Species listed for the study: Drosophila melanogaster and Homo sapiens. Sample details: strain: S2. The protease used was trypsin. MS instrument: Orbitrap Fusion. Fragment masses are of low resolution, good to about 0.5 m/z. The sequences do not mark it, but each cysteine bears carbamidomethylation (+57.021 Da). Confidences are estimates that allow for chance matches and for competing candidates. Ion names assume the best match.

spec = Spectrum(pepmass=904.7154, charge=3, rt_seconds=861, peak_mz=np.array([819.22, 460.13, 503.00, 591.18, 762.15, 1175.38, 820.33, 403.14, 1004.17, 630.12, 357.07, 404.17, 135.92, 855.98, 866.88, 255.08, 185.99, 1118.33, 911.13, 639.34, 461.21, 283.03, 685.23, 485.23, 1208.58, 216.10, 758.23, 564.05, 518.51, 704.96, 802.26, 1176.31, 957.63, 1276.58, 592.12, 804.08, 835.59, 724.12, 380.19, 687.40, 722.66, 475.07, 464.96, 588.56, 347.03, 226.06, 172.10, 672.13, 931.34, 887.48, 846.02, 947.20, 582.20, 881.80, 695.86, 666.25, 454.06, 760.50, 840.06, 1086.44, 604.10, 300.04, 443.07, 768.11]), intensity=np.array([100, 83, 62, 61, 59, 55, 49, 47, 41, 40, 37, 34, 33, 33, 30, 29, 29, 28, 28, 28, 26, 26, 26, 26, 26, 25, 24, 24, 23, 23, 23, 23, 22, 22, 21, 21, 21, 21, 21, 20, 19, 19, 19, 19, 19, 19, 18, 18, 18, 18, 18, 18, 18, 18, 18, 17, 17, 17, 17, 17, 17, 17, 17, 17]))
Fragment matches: {"403.14": "y4", "460.13": "y5 +G", "591.18": "y6 +M", "762.15": "y8 +GN", "819.22": "y9 +G", "1118.33": "y13", "1175.38": "y14 +G", "1276.58": "y15 +T", "695.86": "y16²⁺ +N", "172.10": "b2 +GN", "300.04": "b3 +Q", "357.07": "b4 +G", "931.34": "b11", "802.26": "y9-NH3", "283.03": "b3-NH3", "454.06": "b6-NH3", "582.20": "b7-NH3", "443.07": "y5-NH3 or a6", "947.20": "b21²⁺ or y10", "1004.17": "b23²⁺ or y11", "135.92": "Imm-Y", "461.21": "y5 isotope", "592.12": "y6 isotope", "820.33": "y9 isotope", "1176.31": "y14 isotope"}
Interpretation: GNQGGGQGFAGNNYNTGGGGQGGNMGGGNR
Probability correct: 99%
Modifications: none; Error: +0.2 ppm; Matched intensity: 49%; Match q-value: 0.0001; Source protein: Heterogeneous nuclear ribonucleoprotein 87F (Hrb87F, P48810); Location: 354-383